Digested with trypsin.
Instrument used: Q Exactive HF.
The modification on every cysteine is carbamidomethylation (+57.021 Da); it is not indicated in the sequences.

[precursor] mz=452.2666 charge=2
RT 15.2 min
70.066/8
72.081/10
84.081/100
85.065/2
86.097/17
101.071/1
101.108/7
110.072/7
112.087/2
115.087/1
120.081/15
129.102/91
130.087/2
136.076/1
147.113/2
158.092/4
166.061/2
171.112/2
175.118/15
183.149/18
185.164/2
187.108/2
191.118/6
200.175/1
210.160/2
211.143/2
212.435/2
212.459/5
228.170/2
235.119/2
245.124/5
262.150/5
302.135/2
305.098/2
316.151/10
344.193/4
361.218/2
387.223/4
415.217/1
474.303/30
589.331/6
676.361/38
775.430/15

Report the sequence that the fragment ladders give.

Since the precursor at m/z 452.2666 has charge 2+, its neutral mass is 902.519 Da.

y ladder from the C-terminus, baseline water + proton = 19.018:
y1 175.118: +156.100 = R
y2 262.150: +87.032 = S
y3 361.218: +99.068 = V
y4 474.303: +113.085 = L/I
y5 589.331: +115.028 = D
y6 676.361: +87.030 = S
y7 775.430: +99.069 = V
MH+ exceeds the last y ion by 128.10, corresponding to K

This spectrum was matched to KVSDIVSR, which has a computed mass of 902.519 Da. Telling L from I takes more than these masses.

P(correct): 99%
Ion assignments: immonium V 72.081, immonium K-NH3 84.081, immonium L/I 86.097, a1 101.108, immonium R-NH3 112.087, y1-NH3 158.092, y1 175.118, a2 200.175, b2-H2O 210.160, b2-NH3 211.143, b2 228.170, y2-NH3 245.124, y2 262.150, internal VSD 302.135, internal SDI 316.151, y3-NH3 344.193, y3 361.218, internal VSDI 415.217, y4 474.303, y5 589.331, y6 676.361, y7 775.430